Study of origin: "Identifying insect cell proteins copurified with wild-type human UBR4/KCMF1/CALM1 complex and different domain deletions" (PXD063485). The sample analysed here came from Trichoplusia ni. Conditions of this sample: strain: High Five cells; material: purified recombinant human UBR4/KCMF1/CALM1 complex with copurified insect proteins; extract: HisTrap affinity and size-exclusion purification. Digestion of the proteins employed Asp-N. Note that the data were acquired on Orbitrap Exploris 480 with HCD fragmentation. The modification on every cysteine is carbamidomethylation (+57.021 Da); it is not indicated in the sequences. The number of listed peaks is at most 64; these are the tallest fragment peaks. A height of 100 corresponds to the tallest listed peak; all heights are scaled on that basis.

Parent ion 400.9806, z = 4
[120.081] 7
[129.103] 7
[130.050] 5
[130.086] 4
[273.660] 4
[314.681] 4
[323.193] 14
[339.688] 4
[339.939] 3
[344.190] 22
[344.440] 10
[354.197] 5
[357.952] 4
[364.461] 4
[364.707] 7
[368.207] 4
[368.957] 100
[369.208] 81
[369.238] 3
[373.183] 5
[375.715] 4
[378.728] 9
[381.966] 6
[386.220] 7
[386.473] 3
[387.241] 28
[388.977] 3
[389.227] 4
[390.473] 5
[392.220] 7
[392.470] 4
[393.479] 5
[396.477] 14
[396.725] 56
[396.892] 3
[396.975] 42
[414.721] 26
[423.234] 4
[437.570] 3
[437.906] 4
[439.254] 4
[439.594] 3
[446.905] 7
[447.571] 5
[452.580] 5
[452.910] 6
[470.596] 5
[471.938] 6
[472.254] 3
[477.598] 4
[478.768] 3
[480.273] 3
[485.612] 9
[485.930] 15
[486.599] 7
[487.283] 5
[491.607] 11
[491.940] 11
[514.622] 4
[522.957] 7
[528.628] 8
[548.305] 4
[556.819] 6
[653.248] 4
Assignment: (ac)-SRSVRAETRNRVK (0.99)
Modified residues: acetylation on the N-terminus
Theoretical neutral mass: 1599.8917 Da
Precursor error: +1.0 ppm
Cleavages seen: 7 of 12
Protein: B-cell CLL/lymphoma 7 protein family member A (LOC113504572, A0A7E5WQW7)
Protein positions: 2-14
Taxon: Trichoplusia ni
Neutral mass: 1599.893 Da
Stretches of unproven order: A6-E7, T8-R11, V12-K13
Peak identities: 387.241 is y6(2+), 487.283 is y8(2+), 439.254 is y11(3+), 130.050 is b1, 373.183 is b3, 472.254 is b4, 314.681 is b5(2+), 414.721 is b7(2+), 452.580 is b11(3+), 129.103 is y1-18, 130.086 is y1-17, 378.728 is y6-17(2+), 478.768 is y8-17(2+), 556.819 is y9-17(2+), 396.477 is precursor-18(4+), 396.725 is precursor-17(4+), 396.975 is precursor-17(4+) 13C, 452.910 is b11(3+) 13C